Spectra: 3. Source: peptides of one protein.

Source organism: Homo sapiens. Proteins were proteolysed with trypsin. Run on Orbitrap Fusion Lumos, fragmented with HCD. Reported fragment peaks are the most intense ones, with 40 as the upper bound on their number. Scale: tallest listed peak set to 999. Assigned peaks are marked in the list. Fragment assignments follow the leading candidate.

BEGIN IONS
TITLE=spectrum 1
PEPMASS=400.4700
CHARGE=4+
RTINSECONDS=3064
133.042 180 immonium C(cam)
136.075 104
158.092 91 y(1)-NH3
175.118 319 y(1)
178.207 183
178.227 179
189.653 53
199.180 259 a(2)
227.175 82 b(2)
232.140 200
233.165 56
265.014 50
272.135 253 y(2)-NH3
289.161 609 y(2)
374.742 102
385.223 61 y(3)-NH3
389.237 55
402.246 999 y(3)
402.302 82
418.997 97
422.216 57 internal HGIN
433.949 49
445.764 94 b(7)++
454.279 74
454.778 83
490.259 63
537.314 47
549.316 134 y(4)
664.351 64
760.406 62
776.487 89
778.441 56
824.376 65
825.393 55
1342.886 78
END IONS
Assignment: ILK[GG]HGINC[Carbamidomethyl]FINR
Posterior probability: 99%

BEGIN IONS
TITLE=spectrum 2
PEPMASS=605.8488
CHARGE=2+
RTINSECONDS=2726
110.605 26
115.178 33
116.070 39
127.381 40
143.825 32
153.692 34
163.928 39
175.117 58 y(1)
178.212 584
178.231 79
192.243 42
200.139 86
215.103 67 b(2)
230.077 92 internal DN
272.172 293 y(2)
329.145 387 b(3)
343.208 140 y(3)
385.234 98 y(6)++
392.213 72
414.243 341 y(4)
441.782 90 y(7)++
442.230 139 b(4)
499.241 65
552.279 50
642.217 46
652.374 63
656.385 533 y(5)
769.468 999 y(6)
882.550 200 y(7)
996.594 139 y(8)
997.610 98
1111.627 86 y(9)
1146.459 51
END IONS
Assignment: VDNIIK[GG]AAPR
Posterior probability: 99%

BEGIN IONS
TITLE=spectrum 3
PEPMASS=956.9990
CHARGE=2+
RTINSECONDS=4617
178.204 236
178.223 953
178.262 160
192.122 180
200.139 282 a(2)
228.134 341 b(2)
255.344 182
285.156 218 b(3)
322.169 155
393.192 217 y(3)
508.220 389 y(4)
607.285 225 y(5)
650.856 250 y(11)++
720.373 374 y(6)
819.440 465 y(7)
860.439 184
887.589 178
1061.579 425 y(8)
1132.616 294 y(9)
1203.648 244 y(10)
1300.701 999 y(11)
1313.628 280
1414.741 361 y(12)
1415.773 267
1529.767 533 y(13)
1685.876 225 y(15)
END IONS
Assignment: NIGVDNPAAK[GG]VLVDMSR
Posterior probability: 99%

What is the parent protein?
T-complex protein 1 subunit beta (CCT2, P78371).

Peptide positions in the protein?
NIGVDNPAAKVLVDMSR (73-89), ILKHGINCFINR (282-293), VDNIIKAAPR (517-526).

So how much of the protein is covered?
7% (39 of 535 residues).